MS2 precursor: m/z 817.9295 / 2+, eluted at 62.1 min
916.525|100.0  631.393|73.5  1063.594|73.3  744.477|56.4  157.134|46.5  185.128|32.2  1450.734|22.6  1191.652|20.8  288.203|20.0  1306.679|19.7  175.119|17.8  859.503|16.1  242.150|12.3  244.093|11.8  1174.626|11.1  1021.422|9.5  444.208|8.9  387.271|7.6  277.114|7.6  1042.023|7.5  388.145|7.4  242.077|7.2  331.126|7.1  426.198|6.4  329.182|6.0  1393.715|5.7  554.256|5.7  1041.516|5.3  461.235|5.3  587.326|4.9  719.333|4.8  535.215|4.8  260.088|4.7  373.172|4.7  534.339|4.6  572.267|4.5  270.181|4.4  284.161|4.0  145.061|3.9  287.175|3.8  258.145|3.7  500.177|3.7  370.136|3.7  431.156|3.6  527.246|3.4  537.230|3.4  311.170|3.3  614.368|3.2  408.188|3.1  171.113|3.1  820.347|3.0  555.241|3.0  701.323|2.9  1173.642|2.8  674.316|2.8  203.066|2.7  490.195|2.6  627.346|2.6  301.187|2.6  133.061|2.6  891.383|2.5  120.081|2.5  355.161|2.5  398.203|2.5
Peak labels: 175.119 (y1 +R), 288.203 (y2 +L), 387.271 (y3 +V), 534.339 (y4 +F), 631.393 (y5 +P), 744.477 (y6 +L), 859.503 (y7 +D), 916.525 (y8 +G), 1063.594 (y9 +F), 1191.652 (y10 +Q), 1306.679 (y11 +D), 1393.715 (y12 +S), 1450.734 (y13 +G), 185.128 (b2 +AL), 242.150 (b3 +G), 329.182 (b4 +S), 444.208 (b5 +D), 572.267 (b6 +Q), 719.333 (b7 +F), 891.383 (b9 +GD), 614.368 (y5-NH3), 1173.642 (y10-H2O), 1174.626 (y10-NH3), 587.326 (y10-H2O^2), 311.170 (b4-H2O), 426.198 (b5-H2O), 554.256 (b6-H2O), 555.241 (b6-NH3), 701.323 (b7-H2O), 157.134 (a2), 301.187 (a4), 145.061 (GS internal), 171.113 (LG internal), 203.066 (SD internal), 242.077 (GSD-H2O internal), 244.093 (DQ internal), 258.145 (LGS internal), 260.088 (GSD internal), 331.126 (SDQ internal), 373.172 (LGSD internal), 388.145 (GSDQ internal), 120.081 (imm F)
Assignment: ALGSDQFGDLPFVLR [99%]
Calculated monoisotopic mass: 1633.8464 Da
Error: -1.2 ppm
Protein match: Sll1528 protein (sll1528, P74358)
Species: Synechocystis sp.
Residues the ladder does not order: A1-L2

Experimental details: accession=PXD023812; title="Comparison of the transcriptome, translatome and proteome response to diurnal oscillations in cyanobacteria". The analysed material came from Synechocystis sp. PCC 6803 substr. GT-I. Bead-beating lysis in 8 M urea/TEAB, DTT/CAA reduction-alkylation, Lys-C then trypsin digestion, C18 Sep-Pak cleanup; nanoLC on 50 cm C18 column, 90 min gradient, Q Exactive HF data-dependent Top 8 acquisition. Proteolytic enzyme: trypsin. The instrument in this experiment was Q Exactive HF; ions were fragmented by HCD.